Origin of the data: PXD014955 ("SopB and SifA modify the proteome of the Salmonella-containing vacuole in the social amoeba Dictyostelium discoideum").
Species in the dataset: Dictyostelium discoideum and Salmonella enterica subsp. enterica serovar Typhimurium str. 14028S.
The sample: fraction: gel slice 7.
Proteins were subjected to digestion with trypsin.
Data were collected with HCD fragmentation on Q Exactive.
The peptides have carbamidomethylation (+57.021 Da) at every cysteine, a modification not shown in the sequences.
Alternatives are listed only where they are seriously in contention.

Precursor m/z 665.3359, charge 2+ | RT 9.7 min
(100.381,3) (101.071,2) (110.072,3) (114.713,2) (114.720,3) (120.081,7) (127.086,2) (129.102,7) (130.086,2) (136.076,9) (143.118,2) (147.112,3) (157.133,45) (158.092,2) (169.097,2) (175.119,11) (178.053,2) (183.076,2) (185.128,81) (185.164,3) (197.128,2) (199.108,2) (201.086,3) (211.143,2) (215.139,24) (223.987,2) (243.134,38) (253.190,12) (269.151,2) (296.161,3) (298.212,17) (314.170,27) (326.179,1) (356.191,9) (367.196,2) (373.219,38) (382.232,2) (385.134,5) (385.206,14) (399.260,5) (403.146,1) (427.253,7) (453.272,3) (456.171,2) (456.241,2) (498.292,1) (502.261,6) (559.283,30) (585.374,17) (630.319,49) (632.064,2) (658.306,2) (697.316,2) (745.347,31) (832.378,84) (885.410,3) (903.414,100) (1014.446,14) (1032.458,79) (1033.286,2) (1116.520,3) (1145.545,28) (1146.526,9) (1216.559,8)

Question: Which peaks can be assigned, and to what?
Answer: 157.13 a2, 158.09 y1-NH3, 175.12 y1, 183.08 int EA-H2O, 185.13 b2, 199.11 int PT, 201.09 int EA, 215.14 int IE-CO, 243.13 int IE, 296.16 int AIE-H2O, 298.21 b3, 314.17 int AIE, 356.19 y3-NH3, 373.22 y3, 385.21 int AIEA, 399.26 a4, 403.15 int EASD, 427.25 b4, 498.29 b5, 502.26 y4, 559.28 y5, 630.32 y6, 745.35 y7, 832.38 y8, 885.41 y9-H2O, 903.41 y9, 1014.45 y10-H2O, 1032.46 y10, 1145.55 y11

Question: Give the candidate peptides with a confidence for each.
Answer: LAIEASDAGEPTR
Confidence: high, 99%

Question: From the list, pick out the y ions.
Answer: y1, y3, y4, y5, y6, y7, y8, y9, y10 and y11.

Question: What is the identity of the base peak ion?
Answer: The ion y9 accounts for m/z 903.414: the last 9 residues (ASDAGEPTR), charge 1+.

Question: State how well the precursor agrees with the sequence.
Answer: With a calculated m/z of 665.3359, the error comes to 0.0 ppm.